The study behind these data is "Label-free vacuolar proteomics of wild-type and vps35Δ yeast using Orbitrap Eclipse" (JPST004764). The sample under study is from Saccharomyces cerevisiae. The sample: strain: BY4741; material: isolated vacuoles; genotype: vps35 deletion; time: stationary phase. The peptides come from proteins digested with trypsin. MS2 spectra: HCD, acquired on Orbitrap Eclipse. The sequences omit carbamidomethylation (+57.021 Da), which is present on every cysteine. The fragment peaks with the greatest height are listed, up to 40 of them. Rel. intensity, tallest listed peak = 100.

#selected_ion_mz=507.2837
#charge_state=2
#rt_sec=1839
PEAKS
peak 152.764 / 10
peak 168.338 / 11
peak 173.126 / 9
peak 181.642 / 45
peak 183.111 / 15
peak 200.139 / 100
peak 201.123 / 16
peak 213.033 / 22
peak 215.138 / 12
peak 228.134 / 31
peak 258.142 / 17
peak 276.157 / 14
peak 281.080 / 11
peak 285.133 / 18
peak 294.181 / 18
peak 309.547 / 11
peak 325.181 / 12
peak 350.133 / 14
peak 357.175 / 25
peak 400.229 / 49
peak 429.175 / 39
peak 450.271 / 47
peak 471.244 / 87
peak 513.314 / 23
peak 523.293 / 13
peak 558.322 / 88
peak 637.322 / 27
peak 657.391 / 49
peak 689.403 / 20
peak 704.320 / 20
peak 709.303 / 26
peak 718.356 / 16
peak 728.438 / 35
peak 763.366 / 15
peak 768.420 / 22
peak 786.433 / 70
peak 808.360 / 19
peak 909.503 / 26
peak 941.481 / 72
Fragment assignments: 558.322 y5, 657.391 y6, 786.433 y7, 228.134 b2, 357.175 b3, 768.420 y7-H2O, 200.139 a2
First choice: NLEVPNLSK (0.99)
Mods: none; Formula: C44H76N12O15; Calculated mass: 1012.5553 Da; Explained intensity: 33%; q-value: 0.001; Precursor neutral mass: 1012.553 Da; Order not shown by the fragments: N1-L2, P5-K9